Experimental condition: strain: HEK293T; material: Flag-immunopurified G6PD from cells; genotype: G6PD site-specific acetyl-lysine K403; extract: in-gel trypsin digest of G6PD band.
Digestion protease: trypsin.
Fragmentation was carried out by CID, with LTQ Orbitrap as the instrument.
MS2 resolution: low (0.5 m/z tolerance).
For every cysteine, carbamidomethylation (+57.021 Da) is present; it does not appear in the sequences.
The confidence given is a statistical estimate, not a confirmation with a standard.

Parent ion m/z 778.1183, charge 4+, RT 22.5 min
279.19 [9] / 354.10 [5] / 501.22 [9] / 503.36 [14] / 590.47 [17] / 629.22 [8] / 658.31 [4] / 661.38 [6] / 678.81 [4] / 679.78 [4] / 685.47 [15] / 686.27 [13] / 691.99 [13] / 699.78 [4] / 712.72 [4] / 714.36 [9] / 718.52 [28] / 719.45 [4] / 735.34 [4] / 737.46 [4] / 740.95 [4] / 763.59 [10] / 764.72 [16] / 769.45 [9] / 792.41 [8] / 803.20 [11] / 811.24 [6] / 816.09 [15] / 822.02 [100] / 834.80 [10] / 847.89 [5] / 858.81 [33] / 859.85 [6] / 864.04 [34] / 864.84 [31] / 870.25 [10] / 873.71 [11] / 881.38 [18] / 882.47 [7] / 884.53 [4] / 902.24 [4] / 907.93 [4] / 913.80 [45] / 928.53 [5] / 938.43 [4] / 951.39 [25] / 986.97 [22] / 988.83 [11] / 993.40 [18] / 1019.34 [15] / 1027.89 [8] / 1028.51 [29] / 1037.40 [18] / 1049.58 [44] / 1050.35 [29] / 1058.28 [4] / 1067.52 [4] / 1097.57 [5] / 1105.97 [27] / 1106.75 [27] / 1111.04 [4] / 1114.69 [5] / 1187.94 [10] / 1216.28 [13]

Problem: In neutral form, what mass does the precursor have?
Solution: 3108.444 Da, calculated as (m/z − 1.00728) × 4.

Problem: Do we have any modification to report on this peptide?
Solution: Yes, list dioxidation on M20.

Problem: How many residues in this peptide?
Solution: 28 residues long.

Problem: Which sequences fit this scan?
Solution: EELFQGDAFHQSDTHIFIIM(+31.99)GASGDLAK, probable, 90%

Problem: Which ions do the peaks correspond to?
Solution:
ion	m/z
b4-18	501.22
y5	503.36
y6	590.47
y7	661.38
y19(3+)	691.99
y8	718.52
y8 13C	719.45
y20(3+)	740.95
y21(3+)	764.72
y23(3+)	822.02
y9	881.38
y9 13C	882.47
y25(3+)	913.80
b16(2+)	928.53
y26(3+)	951.39
b9 or y19(2+)	1037.40
b18-18(2+)	1049.58
b21-18(2+)	1216.28

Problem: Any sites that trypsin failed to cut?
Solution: Missed cleavages: none.

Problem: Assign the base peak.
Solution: That peak, m/z 822.02, is y23(3+): the last 23 residues (GDAFHQSDTHIFIIMGASGDLAK), charge 3+.